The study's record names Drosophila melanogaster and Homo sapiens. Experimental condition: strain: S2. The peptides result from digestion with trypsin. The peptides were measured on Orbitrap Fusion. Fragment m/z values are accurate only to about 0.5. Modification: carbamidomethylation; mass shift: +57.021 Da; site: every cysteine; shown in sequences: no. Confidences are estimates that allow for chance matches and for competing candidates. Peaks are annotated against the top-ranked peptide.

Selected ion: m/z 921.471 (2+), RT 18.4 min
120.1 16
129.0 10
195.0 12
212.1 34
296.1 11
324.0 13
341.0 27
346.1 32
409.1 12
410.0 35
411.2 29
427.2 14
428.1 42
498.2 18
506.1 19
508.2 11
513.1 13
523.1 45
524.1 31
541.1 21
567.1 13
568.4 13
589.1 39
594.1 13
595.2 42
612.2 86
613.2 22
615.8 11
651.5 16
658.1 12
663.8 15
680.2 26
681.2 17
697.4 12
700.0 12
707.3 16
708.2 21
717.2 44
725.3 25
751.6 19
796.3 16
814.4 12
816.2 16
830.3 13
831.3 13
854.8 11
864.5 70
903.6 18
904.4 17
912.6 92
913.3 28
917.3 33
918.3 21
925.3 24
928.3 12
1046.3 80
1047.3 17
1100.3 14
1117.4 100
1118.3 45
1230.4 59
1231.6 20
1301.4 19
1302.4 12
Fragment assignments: 195.0 -> b2-NH3, 212.1 -> b2, 324.0 -> b3-NH3, 341.0 -> b3, 346.1 -> y3, 410.0 -> b4-H2O, 428.1 -> b4, 513.1 -> a5, 523.1 -> b5-H2O, 541.1 -> b5, 589.1 -> y5, 594.1 -> b6-H2O, 595.2 -> b6-NH3, 612.2 -> b6, 613.2 -> b6 M+1, 615.8 -> y11++, 651.5 -> y12++, 707.3 -> b7-H2O, 708.2 -> b7-NH3, 717.2 -> y6, 725.3 -> b7, 796.3 -> b8, 830.3 -> y7, 864.5 -> y16++, 912.6 -> parent-H2O++, 917.3 -> y8, 918.3 -> y8 M+1, 925.3 -> b9, 1046.3 -> y9, 1047.3 -> y9 M+1, 1100.3 -> y10-NH3, 1117.4 -> y10, 1118.3 -> y10 M+1, 1230.4 -> y11, 1231.6 -> y11 M+1, 1301.4 -> y12, 1302.4 -> y12 M+1
ID: NPESLALAESIKNEGNR (confident)
Elemental formula: C76H128N24O29
Calculated mass: 1840.9279 Da
Matched intensity: 74%
Backbone bonds with an ion: 13 of 16
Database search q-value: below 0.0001
Source protein: LD24721p (Sgt, Q9VJD4)
Protein positions: 109-125
Organism: Drosophila melanogaster
Stretches of unproven order: N13-E14, G15-R17